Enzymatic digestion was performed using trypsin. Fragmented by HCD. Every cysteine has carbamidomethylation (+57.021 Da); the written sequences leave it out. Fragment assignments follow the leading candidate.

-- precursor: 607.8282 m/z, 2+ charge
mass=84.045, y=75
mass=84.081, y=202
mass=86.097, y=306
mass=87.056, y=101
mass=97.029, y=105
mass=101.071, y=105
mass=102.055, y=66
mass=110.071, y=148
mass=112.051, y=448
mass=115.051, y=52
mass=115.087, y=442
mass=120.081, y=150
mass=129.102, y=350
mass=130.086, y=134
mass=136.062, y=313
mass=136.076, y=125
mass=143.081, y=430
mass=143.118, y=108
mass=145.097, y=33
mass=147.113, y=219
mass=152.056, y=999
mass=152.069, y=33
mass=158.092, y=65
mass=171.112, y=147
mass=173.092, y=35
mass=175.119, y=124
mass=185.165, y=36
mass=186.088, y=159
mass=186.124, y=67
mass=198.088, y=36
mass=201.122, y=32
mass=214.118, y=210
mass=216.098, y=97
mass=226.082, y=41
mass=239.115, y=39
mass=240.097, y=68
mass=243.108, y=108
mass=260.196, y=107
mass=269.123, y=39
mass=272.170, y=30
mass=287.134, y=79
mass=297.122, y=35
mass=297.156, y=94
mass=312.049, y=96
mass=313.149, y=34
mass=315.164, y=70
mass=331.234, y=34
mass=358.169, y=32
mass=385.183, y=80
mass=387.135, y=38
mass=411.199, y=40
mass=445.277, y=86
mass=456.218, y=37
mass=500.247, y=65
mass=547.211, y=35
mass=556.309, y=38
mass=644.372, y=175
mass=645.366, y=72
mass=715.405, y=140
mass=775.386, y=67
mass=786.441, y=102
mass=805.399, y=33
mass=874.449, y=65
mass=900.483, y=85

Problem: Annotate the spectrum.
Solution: 147.11 y1+ +K; 260.20 y2+ +I; 331.23 y3+ +A; 445.28 y4+ +N; 644.37 y6+ +AQ; 715.41 y7+ +A; 786.44 y8+ +A; 900.48 y9+ +N; 143.08 b1+ +(carb)-V; 214.12 b2+ +A; 315.16 b3+ +T; 500.25 b5+ +NA; 129.10 y1-H2O+; 130.09 y1-NH3+; 556.31 y5-NH3+; 297.16 b3-H2O+; 411.20 b4-H2O+; 115.09 a1+; 186.12 a2+; 269.12 int. ATN-H2O; 287.13 int. ATN; 358.17 int. ATNA; 385.18 int. AAQN; 84.05 immonium Q-NH3; 84.08 immonium K-NH3; 86.10 immonium L/I; 87.06 immonium N; 101.07 immonium Q

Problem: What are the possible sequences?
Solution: (carb)-VATNAAAQNAIK (99%)

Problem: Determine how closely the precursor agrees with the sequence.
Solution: From the calculated m/z, 607.8280, an error of +0.3 ppm follows.

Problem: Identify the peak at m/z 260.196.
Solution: Ion y2+ is the peak at m/z 260.196: the last 2 residues (IK), charge 1+.

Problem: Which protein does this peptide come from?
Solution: Talin-2 (TLN2, Q9Y4G6), residues 902 to 913.